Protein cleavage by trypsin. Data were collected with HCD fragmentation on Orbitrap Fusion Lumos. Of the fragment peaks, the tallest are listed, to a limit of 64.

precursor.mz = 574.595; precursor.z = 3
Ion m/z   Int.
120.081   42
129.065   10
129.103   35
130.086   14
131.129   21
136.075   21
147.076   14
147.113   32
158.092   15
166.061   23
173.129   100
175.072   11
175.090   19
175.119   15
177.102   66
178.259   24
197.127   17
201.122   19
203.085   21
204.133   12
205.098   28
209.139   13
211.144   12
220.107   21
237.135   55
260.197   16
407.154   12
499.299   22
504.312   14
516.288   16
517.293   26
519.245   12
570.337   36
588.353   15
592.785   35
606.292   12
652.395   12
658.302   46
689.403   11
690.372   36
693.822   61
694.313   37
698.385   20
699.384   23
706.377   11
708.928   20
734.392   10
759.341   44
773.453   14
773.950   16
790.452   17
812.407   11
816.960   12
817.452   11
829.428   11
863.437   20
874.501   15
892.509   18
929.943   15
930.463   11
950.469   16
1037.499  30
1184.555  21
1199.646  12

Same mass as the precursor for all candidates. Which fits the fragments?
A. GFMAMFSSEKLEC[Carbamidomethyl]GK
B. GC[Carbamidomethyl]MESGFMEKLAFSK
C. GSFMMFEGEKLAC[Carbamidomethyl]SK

The peptide is GFMAMFSSEKLEC[Carbamidomethyl]GK (A). Matching the b and y ions to the spectrum gives 14 for A, 1 for B and 1 for C.

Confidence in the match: firm, 99%
Annotation: y1 at 147.113 | y2 at 204.133 | y5 at 606.292 | y6 at 734.392 | y7 at 863.437 | y8 at 950.469 | y9 at 1037.499 | y9++ at 519.245 | y10 at 1184.555 | y10++ at 592.785 | y11++ at 658.302 | y12++ at 693.822 | y13++ at 759.341 | b2 at 205.098 | y1-H2O at 129.103 | y1-NH3 at 130.086 | a2 at 177.102 | imm. F at 120.081